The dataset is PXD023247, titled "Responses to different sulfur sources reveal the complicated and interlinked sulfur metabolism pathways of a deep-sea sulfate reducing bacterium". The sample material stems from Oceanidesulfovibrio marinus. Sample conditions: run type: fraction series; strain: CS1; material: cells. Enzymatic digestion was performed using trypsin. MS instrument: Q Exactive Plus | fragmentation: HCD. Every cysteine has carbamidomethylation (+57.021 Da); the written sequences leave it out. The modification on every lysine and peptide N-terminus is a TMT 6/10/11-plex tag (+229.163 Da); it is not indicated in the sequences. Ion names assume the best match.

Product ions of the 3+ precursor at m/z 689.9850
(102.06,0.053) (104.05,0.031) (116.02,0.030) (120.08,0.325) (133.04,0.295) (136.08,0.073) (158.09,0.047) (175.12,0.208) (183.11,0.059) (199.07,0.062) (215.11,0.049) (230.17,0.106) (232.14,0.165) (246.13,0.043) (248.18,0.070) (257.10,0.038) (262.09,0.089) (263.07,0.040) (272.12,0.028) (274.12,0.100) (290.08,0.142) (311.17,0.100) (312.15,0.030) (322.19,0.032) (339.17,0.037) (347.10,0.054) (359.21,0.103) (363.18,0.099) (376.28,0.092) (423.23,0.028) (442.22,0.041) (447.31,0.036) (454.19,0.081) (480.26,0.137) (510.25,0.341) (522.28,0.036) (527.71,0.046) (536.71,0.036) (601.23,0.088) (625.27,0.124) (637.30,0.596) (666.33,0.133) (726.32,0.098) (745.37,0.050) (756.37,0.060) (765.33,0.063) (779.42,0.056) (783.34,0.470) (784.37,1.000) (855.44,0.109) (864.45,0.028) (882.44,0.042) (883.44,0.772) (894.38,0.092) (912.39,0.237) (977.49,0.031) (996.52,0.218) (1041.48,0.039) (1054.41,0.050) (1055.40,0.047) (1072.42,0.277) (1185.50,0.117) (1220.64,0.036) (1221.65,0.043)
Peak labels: 175.12 y1 +R | 232.14 y2 +G | 363.18 y3 +M | 510.25 y4 +F | 625.27 y5 +D | 726.32 y6 +T | 783.34 y7 +G | 912.39 y8 +E | 1072.42 y9 +C | 536.71 y9(2+) | 1185.50 y10 +L | 359.21 b1 +E | 522.28 b2 +Y | 637.30 b3 +D | 784.37 b4 +F | 883.44 b5 +V | 996.52 b6 +L | 158.09 y1-NH3 | 215.11 y2-NH3 | 765.33 y7-H2O | 894.38 y8-H2O | 1054.41 y9-H2O | 1055.40 y9-NH3 | 527.71 y9-H2O(2+) | 756.37 a4 | 855.44 a5 | 246.13 int(LC-CO) | 262.09 int(CE-CO) | 274.12 int(LC) | 290.08 int(CE) | 347.10 int(CEG) | 102.06 E immonium | 104.05 M immonium | 120.08 F immonium | 133.04 C(cam) immonium | 136.08 Y immonium | 230.17 intact tag
Call: EYDFVLCEGTDFMGR, confident, 99%
Mods: only the fixed ones; Chemical formula: C88[13C]4H135N20[15N]O29S2; Cleavages seen: 14 of 14; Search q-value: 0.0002; Measured neutral mass: 2066.933 Da; Residues whose order the peaks leave open: none